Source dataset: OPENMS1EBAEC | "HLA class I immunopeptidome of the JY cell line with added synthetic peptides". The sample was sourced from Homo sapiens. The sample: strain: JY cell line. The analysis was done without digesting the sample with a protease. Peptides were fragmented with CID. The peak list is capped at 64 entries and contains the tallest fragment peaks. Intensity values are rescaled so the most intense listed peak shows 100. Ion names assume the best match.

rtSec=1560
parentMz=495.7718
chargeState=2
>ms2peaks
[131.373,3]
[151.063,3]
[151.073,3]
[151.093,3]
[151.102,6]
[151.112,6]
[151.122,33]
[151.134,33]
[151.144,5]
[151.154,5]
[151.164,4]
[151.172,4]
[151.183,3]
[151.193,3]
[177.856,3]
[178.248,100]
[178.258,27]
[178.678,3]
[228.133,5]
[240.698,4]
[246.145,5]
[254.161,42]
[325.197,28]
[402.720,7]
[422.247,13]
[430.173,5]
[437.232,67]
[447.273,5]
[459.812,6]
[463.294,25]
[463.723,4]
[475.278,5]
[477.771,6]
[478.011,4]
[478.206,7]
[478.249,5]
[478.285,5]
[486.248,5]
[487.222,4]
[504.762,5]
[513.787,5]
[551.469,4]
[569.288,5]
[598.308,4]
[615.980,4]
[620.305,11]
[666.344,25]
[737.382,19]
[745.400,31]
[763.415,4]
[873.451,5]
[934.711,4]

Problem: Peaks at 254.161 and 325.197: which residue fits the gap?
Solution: They sit 71.036 apart, and that matches alanine (A) (residue mass 71.037).

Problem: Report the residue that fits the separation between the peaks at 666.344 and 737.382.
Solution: Spacing 71.038 -> alanine (A), residue mass 71.037.

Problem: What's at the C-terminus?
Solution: Residue: valine (V).

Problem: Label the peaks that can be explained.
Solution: y2 at 246.15 | y5 at 569.29 | y6 at 666.34 | y7 at 737.38 | b2 at 254.16 | b3 at 325.20 | b4 at 422.25 | b7 at 745.40 | b8 at 873.45 | b8^2 at 437.23 | y2-H2O at 228.13

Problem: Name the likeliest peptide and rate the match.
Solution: RPAPPPEQV
Certainty: high
Lower-ranked matches: -

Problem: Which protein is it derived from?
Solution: Zinc finger protein 407 (ZNF407, Q9C0G0), residues 1855 to 1863.